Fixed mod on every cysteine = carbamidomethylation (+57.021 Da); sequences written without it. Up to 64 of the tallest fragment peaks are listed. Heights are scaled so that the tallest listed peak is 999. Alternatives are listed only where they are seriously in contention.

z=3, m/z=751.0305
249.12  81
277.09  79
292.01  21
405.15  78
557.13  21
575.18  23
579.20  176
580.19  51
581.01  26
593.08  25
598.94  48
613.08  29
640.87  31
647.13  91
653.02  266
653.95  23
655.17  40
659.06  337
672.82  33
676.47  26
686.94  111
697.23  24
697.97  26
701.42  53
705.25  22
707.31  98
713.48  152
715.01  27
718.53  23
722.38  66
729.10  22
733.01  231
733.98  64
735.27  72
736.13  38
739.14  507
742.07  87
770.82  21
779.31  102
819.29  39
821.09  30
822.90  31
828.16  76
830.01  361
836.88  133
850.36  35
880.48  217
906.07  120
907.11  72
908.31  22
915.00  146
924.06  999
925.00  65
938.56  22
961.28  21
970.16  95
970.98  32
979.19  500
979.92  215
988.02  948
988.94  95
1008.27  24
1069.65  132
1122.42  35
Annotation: 579.20 [y5], 735.27 [y7 +GV], 850.36 [y8 +D], 1122.42 [y11 +NTG], 686.94 [y13++ +HI], 722.38 [y14++ +A], 779.31 [y15++ +N], 830.01 [y16++ +T], 880.48 [y17++ +T], 924.06 [y18++ +S], 988.02 [y19++ +Q], 659.06 [y19+++], 1069.65 [y20++ +Y], 277.09 [b2 +IY], 405.15 [b3 +Q], 672.82 [b12++], 701.42 [b13++ +G], 836.88 [b16++ +DGV], 915.00 [y18-H2O++], 979.19 [y19-H2O++], 249.12 [a2], 713.48 [y20+++ or y14-H2O++], 580.19 [y5 13C], 736.13 [y7 13C]
Top candidate: IYQSTTNAHINTGDGVGM[Dioxidation]AIR
Confidence in the match: fairly high, 85%
Other possibilities: none in contention
PTMs: dioxidation on M18
Molecular formula: C93H151N29O34S
Calculated monoisotopic mass: 2250.0699 Da
Precursor error: -0.1 ppm
Explained intensity: 64%
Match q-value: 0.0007
Measured neutral mass: 2250.070 Da
Order not fixed by the main ion series: H9-I10, N11-T12, G15-V16, G17-R21

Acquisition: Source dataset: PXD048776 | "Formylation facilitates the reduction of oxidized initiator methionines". Sampled organism(s): Escherichia coli. Experimental condition: method: C18 nanoLC, Orbitrap Fusion Lumos, positive mode, DDA CID. Cleavage enzyme: trypsin. Note that fragmentation was by CID. The fragment scans are low resolution (about ±0.5 m/z).